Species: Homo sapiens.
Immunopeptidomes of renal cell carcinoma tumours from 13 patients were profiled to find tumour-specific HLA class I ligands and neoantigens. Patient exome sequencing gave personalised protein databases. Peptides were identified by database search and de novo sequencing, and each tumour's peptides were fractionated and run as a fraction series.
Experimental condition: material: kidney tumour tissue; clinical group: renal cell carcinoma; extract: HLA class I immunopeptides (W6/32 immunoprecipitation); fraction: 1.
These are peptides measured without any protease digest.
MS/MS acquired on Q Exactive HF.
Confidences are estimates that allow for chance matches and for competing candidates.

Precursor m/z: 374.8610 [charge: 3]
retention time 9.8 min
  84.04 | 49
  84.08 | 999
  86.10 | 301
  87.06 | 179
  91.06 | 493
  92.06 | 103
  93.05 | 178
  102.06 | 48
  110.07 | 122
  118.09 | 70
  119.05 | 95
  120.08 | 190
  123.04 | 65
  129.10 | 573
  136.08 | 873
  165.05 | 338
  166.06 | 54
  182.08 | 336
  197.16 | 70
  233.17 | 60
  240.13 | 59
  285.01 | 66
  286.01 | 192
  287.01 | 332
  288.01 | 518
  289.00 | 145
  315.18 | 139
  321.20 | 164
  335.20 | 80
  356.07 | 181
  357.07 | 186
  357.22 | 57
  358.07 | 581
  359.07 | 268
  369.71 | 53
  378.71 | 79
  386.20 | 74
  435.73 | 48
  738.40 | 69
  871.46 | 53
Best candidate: VHRYLSNAY
How sure: 99%
Precursor mass error: -0.6 ppm
Cleavages seen: 4 of 8
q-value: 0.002
From protein: Chloride intracellular channel protein 1 (CLIC1, O00299)
Location: 206-214
Neutral mass: 1121.561 Da
Fragment ions:
86.10	L/I immonium
87.06	N immonium
110.07	H immonium
136.08	Y immonium
182.08	y_1+
335.20	b_5++
369.71	b_6-H2O++
378.71	b_6++
435.73	b_7++
738.40	b_6-H2O+